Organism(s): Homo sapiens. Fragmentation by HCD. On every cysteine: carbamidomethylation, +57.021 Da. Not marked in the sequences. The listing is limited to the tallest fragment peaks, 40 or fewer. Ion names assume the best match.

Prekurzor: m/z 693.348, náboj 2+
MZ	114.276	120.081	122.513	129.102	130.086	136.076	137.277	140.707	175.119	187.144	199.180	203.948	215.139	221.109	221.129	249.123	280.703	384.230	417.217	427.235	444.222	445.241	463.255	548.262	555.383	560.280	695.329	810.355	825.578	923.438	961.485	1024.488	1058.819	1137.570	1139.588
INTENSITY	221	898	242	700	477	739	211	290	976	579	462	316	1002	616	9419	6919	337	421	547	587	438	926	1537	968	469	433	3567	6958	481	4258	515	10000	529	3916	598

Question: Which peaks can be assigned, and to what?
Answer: y1 (175.119); y3 (417.217); y4 (548.262); y5 (695.329); y6 (810.355); y7 (923.438); y8 (1024.488); y9 (1137.570); b2 (249.123); b4 (463.255); y9-H2O++ (560.280); b4-H2O (445.241); a2 (221.129); internal-IT-CO (187.144); internal-IT (215.139); imm F (120.081)

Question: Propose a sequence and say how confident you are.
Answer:
* TFITLDFMNQR (prob. 99%)

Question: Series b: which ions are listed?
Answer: b2 and b4.

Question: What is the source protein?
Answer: RNA 5'-monophosphate methyltransferase (BCDIN3D, Q7Z5W3), residues 130 to 140.

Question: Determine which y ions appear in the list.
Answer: y1, y3, y4, y5, y6, y7, y8 and y9.